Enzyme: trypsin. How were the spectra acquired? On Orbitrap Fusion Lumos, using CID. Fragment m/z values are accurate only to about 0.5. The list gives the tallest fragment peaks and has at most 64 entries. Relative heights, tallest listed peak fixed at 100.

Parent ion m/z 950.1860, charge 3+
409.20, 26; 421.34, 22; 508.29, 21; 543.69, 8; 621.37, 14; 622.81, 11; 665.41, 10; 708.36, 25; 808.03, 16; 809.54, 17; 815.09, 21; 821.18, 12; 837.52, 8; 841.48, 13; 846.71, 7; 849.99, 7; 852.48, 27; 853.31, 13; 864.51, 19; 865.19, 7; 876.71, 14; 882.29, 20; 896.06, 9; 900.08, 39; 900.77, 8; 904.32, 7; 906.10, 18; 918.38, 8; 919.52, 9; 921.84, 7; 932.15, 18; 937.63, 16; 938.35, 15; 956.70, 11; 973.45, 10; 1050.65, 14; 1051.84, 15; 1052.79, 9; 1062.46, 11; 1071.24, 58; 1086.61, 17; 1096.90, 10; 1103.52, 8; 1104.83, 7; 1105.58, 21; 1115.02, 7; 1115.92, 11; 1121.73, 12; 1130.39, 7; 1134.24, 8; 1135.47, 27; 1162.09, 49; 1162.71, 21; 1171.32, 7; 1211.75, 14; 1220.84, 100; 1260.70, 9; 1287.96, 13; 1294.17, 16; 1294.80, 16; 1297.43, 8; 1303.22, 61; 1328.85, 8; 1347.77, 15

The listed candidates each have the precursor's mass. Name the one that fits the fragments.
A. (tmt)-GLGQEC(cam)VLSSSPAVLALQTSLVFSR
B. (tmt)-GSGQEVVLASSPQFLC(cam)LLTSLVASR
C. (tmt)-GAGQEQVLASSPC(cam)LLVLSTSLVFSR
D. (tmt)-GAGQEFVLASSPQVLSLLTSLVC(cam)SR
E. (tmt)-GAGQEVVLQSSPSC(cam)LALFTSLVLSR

(tmt)-GLGQEC(cam)VLSSSPAVLALQTSLVFSR, listed as A.

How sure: 99%
Fragment assignments:
- 409.20: y3
- 508.29: y4
- 621.37: y5
- 708.36: y6
- 809.54: y7
- 937.63: y8
- 1050.65: y9
- 1121.73: y10
- 882.29: y17++
- 973.45: b7
- 1086.61: b8
- 1260.70: b10
- 1347.77: b11
- 808.03: b14++
- 864.51: b15++
- 900.08: b16++
- 956.70: b17++
- 1071.24: b19++
- 1171.32: b21++
- 1220.84: b22++
- 1294.17: b23++
- 919.52: y8-H2O
- 1105.58: b20-H2O++
- 1162.09: b21-H2O++
- 1211.75: b22-H2O++
- 1328.85: b24-H2O++